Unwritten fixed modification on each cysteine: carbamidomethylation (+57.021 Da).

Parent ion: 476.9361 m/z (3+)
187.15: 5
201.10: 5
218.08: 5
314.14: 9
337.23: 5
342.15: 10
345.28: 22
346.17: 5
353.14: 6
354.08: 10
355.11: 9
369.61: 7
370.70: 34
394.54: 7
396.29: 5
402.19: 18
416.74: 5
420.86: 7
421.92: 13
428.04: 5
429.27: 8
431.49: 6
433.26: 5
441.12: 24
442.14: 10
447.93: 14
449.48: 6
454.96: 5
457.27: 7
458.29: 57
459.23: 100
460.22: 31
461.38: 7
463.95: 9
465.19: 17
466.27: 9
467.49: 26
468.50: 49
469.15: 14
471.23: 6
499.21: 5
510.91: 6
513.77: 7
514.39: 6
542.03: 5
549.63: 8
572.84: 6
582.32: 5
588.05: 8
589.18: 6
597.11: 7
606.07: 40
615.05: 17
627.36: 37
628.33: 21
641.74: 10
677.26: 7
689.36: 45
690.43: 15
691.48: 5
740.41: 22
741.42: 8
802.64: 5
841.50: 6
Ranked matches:
1. AEIAELITQLEAK, probability 99%
Calculated mass: 1427.7872 Da
Intensity explained: 38%
Source protein: Plastid lipid-associated protein/fibrillin conserved domain-containing protein (KP509_12G091200, A0A8T2TQV8)
Organism: Ceratopteris richardii
Measured neutral mass: 1427.786 Da
Order not shown by the fragments: A1-E2, I3-E5, Q9-E11
Interpreted peaks:
mz,ion
218.08,y2
689.36,y6
345.28,y6^2
402.19,y7^2
458.29,y8^2
615.05,y11^2
627.36,b6
740.41,b7
370.70,b7^2
841.50,b8
641.74,b12^2
314.14,b3 or b6^2
606.07,b11^2 or y11-H2O^2
690.43,y6 M+1
741.42,b7 M+1

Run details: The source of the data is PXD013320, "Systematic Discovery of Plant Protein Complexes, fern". Organism: Ceratopteris richardii. The sample: run type: fraction series; material: frond extract; extract: native extract, size exclusion chromatography. Proteolysis: trypsin. Mass spectrometer used: Orbitrap Fusion. Fragment m/z values are accurate only to about 0.5.